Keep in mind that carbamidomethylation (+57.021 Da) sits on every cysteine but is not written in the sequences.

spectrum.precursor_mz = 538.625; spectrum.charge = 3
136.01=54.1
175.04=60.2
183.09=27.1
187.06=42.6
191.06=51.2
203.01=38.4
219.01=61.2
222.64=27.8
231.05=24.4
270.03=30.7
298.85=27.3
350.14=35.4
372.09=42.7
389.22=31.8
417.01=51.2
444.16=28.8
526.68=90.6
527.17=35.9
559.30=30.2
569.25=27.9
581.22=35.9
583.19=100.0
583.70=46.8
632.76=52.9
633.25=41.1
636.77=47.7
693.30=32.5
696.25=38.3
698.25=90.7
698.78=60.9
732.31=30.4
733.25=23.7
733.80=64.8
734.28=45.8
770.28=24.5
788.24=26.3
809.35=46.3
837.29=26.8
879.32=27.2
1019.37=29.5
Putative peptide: FAMVLHQIDDIRR
Estimated probability: 99%
Modified residues: none
Calculated mass: 1612.8508 Da
Share of listed intensity explained: 44%
Bond coverage: 8 of 12
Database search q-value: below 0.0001
From protein: Phenylalanine--tRNA ligase alpha subunit (pheS, Q10YV2)
Residues: 307-319
Protein's organism: Trichodesmium erythraeum
Precursor neutral mass: 1612.853 Da
Order not fixed by the main ion series: H6-D9, I11-R12
Annotation: 583.19 is y9^2; 698.25 is y11^2; 526.68 is y8^2; 733.80 is y12^2; 219.01 is b2; 175.04 is y1; 632.76 is y10^2; 191.06 is a2; 350.14 is b3 or b6^2; 389.22 is y9^3; 559.30 is y4; 444.16 is y3; 222.64 is y3^2; 770.28 is y6-17

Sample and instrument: Sample from Trichodesmium erythraeum IMS101. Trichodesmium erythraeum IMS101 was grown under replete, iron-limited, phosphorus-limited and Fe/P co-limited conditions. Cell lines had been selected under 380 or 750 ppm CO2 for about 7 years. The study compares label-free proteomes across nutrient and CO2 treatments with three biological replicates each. Recorded for this sample: strain: IMS101. The protease used was trypsin. Measured on Orbitrap Fusion. MS2 resolution: low (0.5 m/z tolerance).